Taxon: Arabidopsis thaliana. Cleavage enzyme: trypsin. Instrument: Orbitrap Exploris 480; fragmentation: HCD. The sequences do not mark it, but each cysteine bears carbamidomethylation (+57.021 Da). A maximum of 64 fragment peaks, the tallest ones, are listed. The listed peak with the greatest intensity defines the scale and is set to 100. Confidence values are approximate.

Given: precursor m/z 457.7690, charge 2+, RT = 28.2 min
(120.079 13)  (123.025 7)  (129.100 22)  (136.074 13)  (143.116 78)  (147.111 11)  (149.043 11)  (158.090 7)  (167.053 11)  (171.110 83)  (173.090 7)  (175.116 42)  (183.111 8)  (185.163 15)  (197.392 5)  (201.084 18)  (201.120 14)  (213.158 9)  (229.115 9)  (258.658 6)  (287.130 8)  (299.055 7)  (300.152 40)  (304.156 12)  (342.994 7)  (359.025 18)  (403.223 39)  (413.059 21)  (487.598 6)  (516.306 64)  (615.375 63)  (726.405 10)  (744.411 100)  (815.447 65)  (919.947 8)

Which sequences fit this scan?
VAEVIVER - 0.99

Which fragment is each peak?
- a2, 143.12
- y1-NH3, 158.09
- b2, 171.11
- int AE-CO, 173.09
- y1, 175.12
- int VI-CO, 185.16
- int AE, 201.08
- int EV-CO, 201.12
- int VI, 213.16
- int EV, 229.12
- y4 2+, 258.66
- y2-NH3, 287.13
- b3, 300.15
- y2, 304.16
- y3, 403.22
- y4, 516.31
- y5, 615.38
- y6-H2O, 726.41
- y6, 744.41
- y7, 815.45

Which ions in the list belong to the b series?
b2 and b3.

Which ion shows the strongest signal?
m/z 744.411 is due to y6, that is, the last 6 residues (EVIVER), charge 1+.

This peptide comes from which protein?
Protein IQ-DOMAIN 2 (IQD2, Q93ZH7), residues 61 to 68; it is shared, with other genes numbering 1.

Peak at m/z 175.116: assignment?
m/z 175.116, ion y1, the last residue (R), charge 1+.